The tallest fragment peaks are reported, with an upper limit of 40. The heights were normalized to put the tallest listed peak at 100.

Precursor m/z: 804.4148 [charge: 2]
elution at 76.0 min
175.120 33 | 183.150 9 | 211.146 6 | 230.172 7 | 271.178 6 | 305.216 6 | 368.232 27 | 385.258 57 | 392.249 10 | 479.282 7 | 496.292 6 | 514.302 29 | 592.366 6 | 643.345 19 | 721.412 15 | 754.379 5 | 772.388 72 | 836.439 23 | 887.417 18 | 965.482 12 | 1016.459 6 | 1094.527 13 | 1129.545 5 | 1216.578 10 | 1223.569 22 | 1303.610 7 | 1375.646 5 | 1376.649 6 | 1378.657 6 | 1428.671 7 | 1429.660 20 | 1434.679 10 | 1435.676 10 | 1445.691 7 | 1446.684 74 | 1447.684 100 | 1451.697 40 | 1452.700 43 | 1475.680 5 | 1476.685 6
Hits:
1) (tmtpro)-SSLEDEEEPIR (0.99)
Mods: a TMTpro tag on the N-terminus
Elemental formula: C61[13C]7H111N15[15N]2O27
Monoisotopic mass: 1606.8011 Da
Matched intensity: 55%
Backbone bonds with an ion: 9 of 10
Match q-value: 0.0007
From protein: G-protein coupled receptor-associated sorting protein 1 (Gprasp1, Q5U4C1)
Order taken from the database: P9-I10
Labelled peaks: 175.120 y1, 183.150 int(PI-CO), 211.146 int(PI), 271.178 y2-NH3, 305.216 intact tag, 368.232 y3-NH3, 385.258 y3, 392.249 b1, 479.282 b2, 496.292 y4-H2O, 514.302 y4, 592.366 b3, 643.345 y5, 721.412 b4, 754.379 y6-H2O, 772.388 y6, 836.439 b5, 887.417 y7, 965.482 b6, 1016.459 y8, 1094.527 b7, 1129.545 y9, 1216.578 y10, 1223.569 b8

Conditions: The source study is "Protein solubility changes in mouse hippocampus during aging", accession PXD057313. The sample was prepared from Mus musculus. Experimental condition: run type: fraction series; material: hippocampus; fraction: 8. Digestion was done with trypsin. MS2 spectra: HCD, acquired on Orbitrap Exploris 480.